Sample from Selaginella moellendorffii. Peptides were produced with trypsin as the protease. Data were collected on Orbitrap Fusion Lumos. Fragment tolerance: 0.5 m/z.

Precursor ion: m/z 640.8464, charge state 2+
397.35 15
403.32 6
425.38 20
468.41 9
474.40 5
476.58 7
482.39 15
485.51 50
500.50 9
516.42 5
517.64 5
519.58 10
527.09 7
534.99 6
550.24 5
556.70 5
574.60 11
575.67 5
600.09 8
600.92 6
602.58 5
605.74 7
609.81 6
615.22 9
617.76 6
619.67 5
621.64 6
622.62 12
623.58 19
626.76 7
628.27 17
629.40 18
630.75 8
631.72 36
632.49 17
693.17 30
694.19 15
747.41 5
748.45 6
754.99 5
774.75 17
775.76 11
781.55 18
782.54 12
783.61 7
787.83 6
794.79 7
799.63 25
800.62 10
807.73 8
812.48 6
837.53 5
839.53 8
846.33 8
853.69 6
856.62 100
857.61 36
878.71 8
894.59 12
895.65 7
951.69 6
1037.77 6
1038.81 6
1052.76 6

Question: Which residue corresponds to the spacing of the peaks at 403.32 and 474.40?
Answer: A difference of 71.08 is observed; it matches alanine (A), residue mass 71.04.

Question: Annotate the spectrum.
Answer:
y4	403.32
y5	474.40
y8	799.63
y9	856.62
y10^2	485.51
b4	425.38
b5	482.39
b9	878.71
y8-H2O	781.55
y9-NH3	839.53
y10-H2O	951.69
a4	397.35
precursor-H2O^2	631.72
y8 13C	800.62
y9 13C	857.61

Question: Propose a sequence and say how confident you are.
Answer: [-17.0265]-QTVIGPDLAAGQK, 99%

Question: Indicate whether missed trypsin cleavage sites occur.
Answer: Missed cleavages: none.

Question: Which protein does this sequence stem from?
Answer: DUF985 domain-containing protein (SELMODRAFT_179045, D8SEL3), residues 94 to 106; number of other genes with the same peptide: 1.

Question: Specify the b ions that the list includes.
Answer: b4, b5 and b9.

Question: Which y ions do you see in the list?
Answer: y4, y5, y8, y9 and y10.